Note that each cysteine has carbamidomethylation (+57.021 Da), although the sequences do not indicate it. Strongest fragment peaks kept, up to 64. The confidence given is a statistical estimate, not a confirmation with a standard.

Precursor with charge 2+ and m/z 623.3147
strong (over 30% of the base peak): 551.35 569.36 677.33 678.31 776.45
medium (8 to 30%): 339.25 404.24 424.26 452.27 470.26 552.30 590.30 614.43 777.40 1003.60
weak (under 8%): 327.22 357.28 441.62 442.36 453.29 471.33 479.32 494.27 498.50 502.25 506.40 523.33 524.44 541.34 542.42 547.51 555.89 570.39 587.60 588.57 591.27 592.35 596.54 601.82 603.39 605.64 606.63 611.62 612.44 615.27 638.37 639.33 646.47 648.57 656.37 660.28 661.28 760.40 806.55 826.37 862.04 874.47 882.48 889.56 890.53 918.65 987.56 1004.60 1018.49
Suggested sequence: ELNLVSWNDR
P(correct): 99%
Competing matches: none
Calculated mass: 1244.6149 Da | Precursor error: -0.1 ppm | Share of listed intensity explained: 75% | Cleavages seen: 6 of 9 | Taxon: Eubacterium limosum | Neutral mass: 1244.615 Da
Fragment matches:
677.33 → y(5)
776.45 → y(6)
678.31 → y(5) isotope
551.35 → b(5)-H2O
569.36 → b(5)
614.43 → parent-H2O^2
452.27 → b(4)-H2O
590.30 → y(4)
777.40 → y(6) isotope
470.26 → b(4)
552.30 → b(5)-H2O isotope
339.25 → b(3)-H2O
404.24 → y(3)
1003.60 → y(8)
570.39 → b(5) isotope
357.28 → b(3)
889.56 → y(7)
541.34 → a(5)
639.33 → b(6)-NH3
591.27 → y(4) isotope
442.36 → a(4)
656.37 → b(6)
1004.60 → y(8) isotope
890.53 → y(7) isotope
638.37 → b(6)-H2O
660.28 → y(5)-NH3
471.33 → b(4) isotope

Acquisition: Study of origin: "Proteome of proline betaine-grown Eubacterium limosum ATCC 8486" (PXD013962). Species of origin: Eubacterium limosum. The sample: strain: ATCC 8486; material: cells; medium: defined medium with 50 mM proline betaine; treatment: growth substrate proline betaine. Proteolytic enzyme: trypsin. What were the spectra measured on? Orbitrap Fusion. Expect fragment mass errors of up to 0.5 m/z.